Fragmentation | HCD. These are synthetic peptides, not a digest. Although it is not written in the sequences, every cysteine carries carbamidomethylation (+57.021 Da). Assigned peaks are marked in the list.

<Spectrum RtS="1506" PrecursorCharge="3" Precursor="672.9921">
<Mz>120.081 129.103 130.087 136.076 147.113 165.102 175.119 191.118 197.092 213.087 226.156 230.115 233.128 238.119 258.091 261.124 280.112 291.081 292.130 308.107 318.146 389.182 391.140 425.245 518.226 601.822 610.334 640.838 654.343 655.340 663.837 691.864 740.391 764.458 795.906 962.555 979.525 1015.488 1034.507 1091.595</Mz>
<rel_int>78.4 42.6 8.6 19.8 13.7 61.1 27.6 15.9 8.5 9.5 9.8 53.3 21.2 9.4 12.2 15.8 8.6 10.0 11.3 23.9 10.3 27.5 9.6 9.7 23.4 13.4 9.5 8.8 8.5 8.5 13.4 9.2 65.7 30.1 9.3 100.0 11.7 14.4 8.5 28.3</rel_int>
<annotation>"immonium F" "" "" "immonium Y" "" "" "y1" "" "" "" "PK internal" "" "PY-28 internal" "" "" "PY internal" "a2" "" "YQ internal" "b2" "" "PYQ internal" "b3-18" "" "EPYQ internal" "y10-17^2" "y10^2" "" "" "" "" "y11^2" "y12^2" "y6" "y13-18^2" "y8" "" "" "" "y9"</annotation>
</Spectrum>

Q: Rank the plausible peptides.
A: FCTEPYQEPTPKNLHR 0.99

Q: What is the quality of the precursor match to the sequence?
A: The m/z calculates to 672.9914, so the error is +1.1 ppm.

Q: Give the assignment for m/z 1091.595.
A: It is y9 at m/z 1091.595: the last 9 residues (EPTPKNLHR), charge 1+.

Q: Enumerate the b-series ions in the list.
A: b2.

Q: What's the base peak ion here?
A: What appears at m/z 962.555 is y8, namely the last 8 residues (PTPKNLHR), charge 1+.